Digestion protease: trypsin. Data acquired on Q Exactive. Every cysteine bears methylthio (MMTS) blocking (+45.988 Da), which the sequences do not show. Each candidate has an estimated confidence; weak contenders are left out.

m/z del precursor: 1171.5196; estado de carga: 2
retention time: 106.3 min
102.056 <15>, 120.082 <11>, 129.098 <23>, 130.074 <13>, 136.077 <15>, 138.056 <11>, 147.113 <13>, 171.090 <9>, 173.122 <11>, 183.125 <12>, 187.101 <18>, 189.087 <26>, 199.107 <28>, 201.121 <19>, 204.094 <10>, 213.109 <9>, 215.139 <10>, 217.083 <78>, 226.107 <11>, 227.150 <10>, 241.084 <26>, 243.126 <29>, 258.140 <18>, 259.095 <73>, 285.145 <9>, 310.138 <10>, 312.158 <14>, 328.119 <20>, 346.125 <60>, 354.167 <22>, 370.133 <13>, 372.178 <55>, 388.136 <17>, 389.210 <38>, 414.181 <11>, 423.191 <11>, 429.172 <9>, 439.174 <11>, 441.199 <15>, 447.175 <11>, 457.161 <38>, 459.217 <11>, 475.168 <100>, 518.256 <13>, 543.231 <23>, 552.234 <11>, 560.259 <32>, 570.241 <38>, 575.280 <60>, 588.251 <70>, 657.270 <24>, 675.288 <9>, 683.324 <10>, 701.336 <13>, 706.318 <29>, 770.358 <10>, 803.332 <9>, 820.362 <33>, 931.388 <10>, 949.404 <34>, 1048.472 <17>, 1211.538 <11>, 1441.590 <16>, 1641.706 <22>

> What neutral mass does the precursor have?
With 1.00728 as the proton mass, (m/z − 1.00728) × 2 = 2341.025 Da.

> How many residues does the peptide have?
20 residues long.

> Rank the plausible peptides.
1) SEEELISLDDYVENMGENQK (confident)

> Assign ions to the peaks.
147.11 y1, 389.21 y3, 518.26 y4, 575.28 y5, 706.32 y6, 820.36 y7, 949.40 y8, 1048.47 y9, 1211.54 y10, 1441.59 y12, 1641.71 y14, 217.08 b2, 346.13 b3, 475.17 b4, 588.25 b5, 701.34 b6, 803.33 y7-NH3, 931.39 y8-H2O, 457.16 b4-H2O, 570.24 b5-H2O, 683.32 b6-H2O, 770.36 b7-H2O, 189.09 a2, 447.18 a4, 560.26 a5, 201.12 IS internal, 241.08 EE-H2O internal, 259.10 EE internal, 354.17 EEL-H2O internal, 372.18 EEL internal, 388.14 EEE internal, 429.17 GENQ internal, 102.06 imm E, 136.08 imm Y

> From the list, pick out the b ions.
b2, b3, b4, b5 and b6.

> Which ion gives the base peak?
That's b4 at m/z 475.168, in other words the first 4 residues (SEEE), charge 1+.